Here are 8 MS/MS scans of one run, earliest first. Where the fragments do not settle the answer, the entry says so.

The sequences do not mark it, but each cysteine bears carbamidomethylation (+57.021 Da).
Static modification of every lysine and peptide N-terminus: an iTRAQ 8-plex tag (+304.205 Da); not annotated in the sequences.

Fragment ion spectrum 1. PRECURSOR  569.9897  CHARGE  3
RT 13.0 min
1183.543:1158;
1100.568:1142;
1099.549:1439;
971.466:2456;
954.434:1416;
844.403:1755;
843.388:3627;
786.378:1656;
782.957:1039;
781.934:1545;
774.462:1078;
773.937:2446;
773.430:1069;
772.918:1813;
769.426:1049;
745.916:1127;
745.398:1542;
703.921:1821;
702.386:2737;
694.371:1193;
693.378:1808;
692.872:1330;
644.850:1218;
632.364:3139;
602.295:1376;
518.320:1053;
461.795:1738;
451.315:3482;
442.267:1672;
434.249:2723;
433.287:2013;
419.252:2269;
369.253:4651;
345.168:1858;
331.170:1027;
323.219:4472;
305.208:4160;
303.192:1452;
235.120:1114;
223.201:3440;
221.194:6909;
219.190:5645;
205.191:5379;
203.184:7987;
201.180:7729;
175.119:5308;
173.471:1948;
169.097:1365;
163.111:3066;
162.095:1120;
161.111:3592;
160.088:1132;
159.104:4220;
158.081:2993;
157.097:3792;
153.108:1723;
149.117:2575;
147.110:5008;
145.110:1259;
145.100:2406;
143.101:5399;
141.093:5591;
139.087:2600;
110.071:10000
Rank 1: KQGPSGPSGER
Confidence: strong, 85%
PTMs: only the fixed ones | Calculated monoisotopic mass: 1706.9525 Da | Share of listed intensity explained: 15% | Bond coverage: 6 of 10 | Protein match: Alpha1 chain of type I collagen (COL1A1, A0A1S7J210) | Measured neutral mass: 1706.947 Da
Peak assignments: 175.119 (y1), 345.168 (y7 2+), 369.253 (b1 2+), 433.287 (b2 2+), 461.795 (b3 2+), 602.295 (y6), 786.378 (y8), 843.388 (y9), 954.434 (y10-NH3), 971.466 (y10)

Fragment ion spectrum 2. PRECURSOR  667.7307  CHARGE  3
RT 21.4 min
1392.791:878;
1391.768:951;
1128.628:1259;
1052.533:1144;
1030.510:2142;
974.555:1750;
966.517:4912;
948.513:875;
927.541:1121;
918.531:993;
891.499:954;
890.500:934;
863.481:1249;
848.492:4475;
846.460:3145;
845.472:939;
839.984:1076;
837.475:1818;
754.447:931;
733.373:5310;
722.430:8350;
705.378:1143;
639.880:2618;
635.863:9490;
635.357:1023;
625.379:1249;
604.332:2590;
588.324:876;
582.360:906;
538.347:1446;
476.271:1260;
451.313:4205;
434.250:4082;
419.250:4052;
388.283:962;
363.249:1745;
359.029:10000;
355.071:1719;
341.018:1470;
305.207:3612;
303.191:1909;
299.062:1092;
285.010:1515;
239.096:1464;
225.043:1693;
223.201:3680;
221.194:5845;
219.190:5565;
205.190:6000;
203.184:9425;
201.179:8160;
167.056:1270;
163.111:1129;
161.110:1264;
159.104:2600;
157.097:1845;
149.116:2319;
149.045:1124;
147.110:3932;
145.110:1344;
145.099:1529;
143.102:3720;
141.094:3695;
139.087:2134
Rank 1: NGQEIKPSSK picked at isotope +1
Confidence: very strong, 99%
PTMs: only the fixed ones | Calculated monoisotopic mass: 1999.1830 Da | Share of listed intensity explained: 21% | Bond coverage: 9 of 9 | Measured neutral mass: 2000.170 Da (M+1 peak)
Peak assignments: 419.250 (b1), 451.313 (y1), 476.271 (b2), 538.347 (y2), 604.332 (b3), 625.379 (y3), 639.880 (b6 2+), 705.378 (a4), 722.430 (y4), 733.373 (b4), 754.447 (y8-NH3 2+), 846.460 (b5)

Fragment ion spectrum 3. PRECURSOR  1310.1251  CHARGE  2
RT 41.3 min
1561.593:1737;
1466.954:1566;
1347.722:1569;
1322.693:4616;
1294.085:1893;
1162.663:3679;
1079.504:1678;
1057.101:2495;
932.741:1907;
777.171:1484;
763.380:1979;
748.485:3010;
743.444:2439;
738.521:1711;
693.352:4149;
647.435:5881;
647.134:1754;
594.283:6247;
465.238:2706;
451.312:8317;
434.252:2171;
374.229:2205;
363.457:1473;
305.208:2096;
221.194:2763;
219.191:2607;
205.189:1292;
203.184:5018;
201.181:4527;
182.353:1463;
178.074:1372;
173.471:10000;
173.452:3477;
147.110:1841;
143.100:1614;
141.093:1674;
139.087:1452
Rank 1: CEVGTNNWSQCNDTPVK picked at isotope +2
Confidence: weak, 55%
Close rivals: CEVGTNNWSQCN(+0.98)DTPVK picked at isotope +1 (very weak, 20%); CEVGTNNWSQ(+0.98)CNDTPVK picked at isotope +1 (very weak, 15%)
Measured neutral mass: 2618.236 Da (M+2 peak)
Peak assignments (first sequence): 451.312 (y1), 465.238 (b1), 594.283 (b2), 647.435 (y3), 693.352 (b3), 748.485 (y4), 1079.504 (b7)

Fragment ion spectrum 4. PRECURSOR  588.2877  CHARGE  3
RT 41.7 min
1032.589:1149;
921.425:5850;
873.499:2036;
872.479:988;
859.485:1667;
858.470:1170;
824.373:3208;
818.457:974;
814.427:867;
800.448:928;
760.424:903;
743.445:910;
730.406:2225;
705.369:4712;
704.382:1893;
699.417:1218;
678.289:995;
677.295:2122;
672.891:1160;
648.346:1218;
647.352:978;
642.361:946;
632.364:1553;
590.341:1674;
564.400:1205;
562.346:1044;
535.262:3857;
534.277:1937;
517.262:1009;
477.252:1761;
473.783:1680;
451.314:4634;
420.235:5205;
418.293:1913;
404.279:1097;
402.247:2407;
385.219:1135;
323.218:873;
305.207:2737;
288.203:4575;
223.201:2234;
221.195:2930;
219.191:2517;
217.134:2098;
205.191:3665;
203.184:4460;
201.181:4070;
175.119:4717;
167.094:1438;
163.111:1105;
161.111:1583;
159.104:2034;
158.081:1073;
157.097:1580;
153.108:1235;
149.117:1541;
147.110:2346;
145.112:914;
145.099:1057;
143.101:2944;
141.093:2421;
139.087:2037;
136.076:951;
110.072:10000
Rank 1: N(+0.98)DLGHPFCDNLR
Confidence: very strong, 99%
PTMs: deamidation on N1 | Calculated monoisotopic mass: 1761.8411 Da | Share of listed intensity explained: 36% | Bond coverage: 10 of 11 | Measured neutral mass: 1761.841 Da
Peak assignments: 110.072 (Imm-H), 175.119 (y1), 288.203 (y2), 385.219 (y3-NH3), 402.247 (y3), 420.235 (b1), 517.262 (b2-H2O), 535.262 (b2), 648.346 (b3), 677.295 (y5), 705.369 (b4), 824.373 (y6), 921.425 (y7)

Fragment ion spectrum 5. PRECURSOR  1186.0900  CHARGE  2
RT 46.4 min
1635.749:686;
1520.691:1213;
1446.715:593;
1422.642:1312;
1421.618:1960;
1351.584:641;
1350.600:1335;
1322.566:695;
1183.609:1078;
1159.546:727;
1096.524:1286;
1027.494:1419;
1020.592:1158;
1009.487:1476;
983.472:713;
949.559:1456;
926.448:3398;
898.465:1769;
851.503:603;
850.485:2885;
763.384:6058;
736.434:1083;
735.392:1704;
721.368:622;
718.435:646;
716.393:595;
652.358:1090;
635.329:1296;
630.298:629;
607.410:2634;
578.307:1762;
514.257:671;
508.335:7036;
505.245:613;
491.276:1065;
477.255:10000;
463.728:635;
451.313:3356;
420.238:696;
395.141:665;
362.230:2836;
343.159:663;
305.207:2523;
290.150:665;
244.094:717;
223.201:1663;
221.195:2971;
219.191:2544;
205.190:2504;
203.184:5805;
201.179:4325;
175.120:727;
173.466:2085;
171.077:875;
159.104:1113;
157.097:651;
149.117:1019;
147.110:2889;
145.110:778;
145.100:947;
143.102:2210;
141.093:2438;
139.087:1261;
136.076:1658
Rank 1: GDTGQYTCYAVNEVGK picked at isotope +1
Confidence: very strong, 99%
PTMs: only the fixed ones | Calculated monoisotopic mass: 2369.1783 Da | Share of listed intensity explained: 50% | Bond coverage: 14 of 15 | Measured neutral mass: 2370.165 Da (M+1 peak)
Peak assignments: 136.076 (Imm-Y), 157.097 (internal VG), 343.159 (internal VNE), 362.230 (b1), 451.313 (y1), 477.255 (b2), 508.335 (y2), 578.307 (b3), 607.410 (y3), 635.329 (b4), 718.435 (y4-H2O), 735.392 (a5), 736.434 (y4), 763.384 (b5), 850.485 (y5), 926.448 (b6), 949.559 (y6), 1009.487 (b7-H2O), 1020.592 (y7), 1027.494 (b7), 1350.600 (b9), 1421.618 (b10), 1520.691 (b11)

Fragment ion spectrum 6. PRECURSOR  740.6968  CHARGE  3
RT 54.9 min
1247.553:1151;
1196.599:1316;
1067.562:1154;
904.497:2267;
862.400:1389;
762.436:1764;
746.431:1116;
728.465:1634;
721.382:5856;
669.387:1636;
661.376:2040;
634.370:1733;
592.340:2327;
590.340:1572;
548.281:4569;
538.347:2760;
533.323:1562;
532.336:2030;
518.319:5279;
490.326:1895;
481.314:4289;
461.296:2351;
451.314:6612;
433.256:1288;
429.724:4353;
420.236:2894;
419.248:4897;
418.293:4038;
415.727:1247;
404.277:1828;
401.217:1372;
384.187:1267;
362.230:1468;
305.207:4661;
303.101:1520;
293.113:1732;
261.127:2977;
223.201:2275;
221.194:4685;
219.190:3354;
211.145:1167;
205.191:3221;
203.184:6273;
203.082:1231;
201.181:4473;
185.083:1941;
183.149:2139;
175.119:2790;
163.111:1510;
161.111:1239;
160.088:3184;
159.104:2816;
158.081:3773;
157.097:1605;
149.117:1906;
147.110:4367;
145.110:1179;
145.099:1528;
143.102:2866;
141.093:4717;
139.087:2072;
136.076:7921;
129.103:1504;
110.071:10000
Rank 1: GVMEHLEQQAQDFPER picked at isotope +2
Confidence: very strong, 98%
PTMs: only the fixed ones | Calculated monoisotopic mass: 2217.0791 Da | Share of listed intensity explained: 22% | Bond coverage: 10 of 15 | Measured neutral mass: 2219.069 Da (M+2 peak)
Peak assignments: 110.071 (Imm-H), 175.119 (y1), 362.230 (b1), 384.187 (y3-NH3), 401.217 (y3), 429.724 (b5 2+), 461.296 (b2), 548.281 (y4), 592.340 (b3), 721.382 (b4), 862.400 (y7), 1247.553 (y10)

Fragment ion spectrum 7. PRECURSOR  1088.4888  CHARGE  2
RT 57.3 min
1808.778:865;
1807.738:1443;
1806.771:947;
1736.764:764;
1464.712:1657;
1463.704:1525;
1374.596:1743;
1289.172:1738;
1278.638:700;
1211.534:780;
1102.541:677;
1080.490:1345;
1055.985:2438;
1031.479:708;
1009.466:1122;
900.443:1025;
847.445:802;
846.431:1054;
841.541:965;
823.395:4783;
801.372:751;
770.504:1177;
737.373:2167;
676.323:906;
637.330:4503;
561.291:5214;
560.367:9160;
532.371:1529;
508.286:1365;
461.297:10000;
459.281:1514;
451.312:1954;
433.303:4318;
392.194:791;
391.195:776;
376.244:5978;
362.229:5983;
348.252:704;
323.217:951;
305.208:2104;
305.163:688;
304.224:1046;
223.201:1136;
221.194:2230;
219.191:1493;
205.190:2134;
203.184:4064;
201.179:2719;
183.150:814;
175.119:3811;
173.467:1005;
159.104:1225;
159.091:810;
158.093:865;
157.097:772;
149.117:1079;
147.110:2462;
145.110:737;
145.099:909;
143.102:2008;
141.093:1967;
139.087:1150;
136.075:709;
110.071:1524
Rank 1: AM(+15.99)YDYMAADADEVSFR picked at isotope +1
Confidence: very strong, 99%
PTMs: oxidation on M2 | Calculated monoisotopic mass: 2173.9603 Da | Share of listed intensity explained: 29% | Bond coverage: 9 of 15 | Measured neutral mass: 2174.963 Da (M+1 peak)
Peak assignments: 136.075 (Imm-Y), 158.093 (y1-NH3), 175.119 (y1), 305.163 (y2-NH3), 348.252 (a1), 376.244 (b1), 392.194 (y3-NH3), 508.286 (y4), 637.330 (y5), 737.373 (b4-CH4SO), 801.372 (b4), 823.395 (y7), 900.443 (b5-CH4SO), 1009.466 (y9), 1031.479 (b6-CH4SO), 1055.985 (p-CH4SO 2+), 1080.490 (y10), 1211.534 (y11), 1374.596 (y12)

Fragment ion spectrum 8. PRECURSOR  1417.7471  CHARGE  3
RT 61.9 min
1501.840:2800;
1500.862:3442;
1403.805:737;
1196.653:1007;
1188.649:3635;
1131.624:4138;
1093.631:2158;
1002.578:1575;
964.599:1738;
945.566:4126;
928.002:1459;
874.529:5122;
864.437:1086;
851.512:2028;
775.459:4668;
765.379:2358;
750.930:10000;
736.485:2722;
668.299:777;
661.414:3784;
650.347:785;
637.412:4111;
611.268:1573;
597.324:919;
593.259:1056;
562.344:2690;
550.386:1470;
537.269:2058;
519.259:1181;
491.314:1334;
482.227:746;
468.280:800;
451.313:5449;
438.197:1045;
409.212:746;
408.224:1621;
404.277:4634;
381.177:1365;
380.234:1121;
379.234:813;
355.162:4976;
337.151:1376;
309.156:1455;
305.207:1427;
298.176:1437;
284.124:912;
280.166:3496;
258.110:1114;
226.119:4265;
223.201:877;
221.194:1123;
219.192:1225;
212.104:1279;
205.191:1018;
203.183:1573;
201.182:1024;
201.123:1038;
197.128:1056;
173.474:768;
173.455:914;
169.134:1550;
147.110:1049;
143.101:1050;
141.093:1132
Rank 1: VSAVNVAGEGPPGETEPVTVAEPQEPPNVELDVSVK picked at isotope +2
Confidence: very strong, 99%
PTMs: only the fixed ones | Calculated monoisotopic mass: 4248.2263 Da | Share of listed intensity explained: 80% | Bond coverage: 20 of 35 | Measured neutral mass: 4250.219 Da (M+2 peak)
Peak assignments: 169.134 (internal PV-CO), 197.128 (internal PV), 201.123 (internal VT), 212.104 (internal PN), 226.119 (internal PQ), 258.110 (internal QE), 280.166 (internal PVT-H2O), 284.124 (internal EGP), 298.176 (internal PVT), 309.156 (internal PPN), 337.151 (internal EPQ-H2O), 355.162 (internal EPQ), 381.177 (internal EGPP), 404.277 (b1), 408.224 (internal PPNV), 438.197 (internal EPPN), 451.313 (y1), 468.280 (internal PVTVA), 482.227 (internal PPGET), 491.314 (b2), 537.269 (internal PPNVE), 550.386 (y2), 562.344 (b3), 597.324 (internal PVTVAE), 611.268 (internal PPGETE), 637.412 (y3), 650.347 (internal PPNVEL), 661.414 (b4), 736.485 (y4), 750.930 (y11 2+), 775.459 (b5), 851.512 (y5), 874.529 (b6), 928.002 (y14 2+), 945.566 (b7), 964.599 (y6), 1002.578 (b8), 1093.631 (y7), 1131.624 (b9), 1188.649 (b10), 1403.805 (y10), 1500.862 (y11)

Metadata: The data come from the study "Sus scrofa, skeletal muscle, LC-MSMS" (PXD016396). The sample material stems from Sus scrofa domesticus. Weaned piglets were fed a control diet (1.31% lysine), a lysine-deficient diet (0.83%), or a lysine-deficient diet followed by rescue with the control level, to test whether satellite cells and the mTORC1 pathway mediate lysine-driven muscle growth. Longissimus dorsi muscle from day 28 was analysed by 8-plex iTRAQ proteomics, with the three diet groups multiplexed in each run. Protein cleavage by trypsin. MS/MS on Orbitrap Fusion, fragmentation by HCD.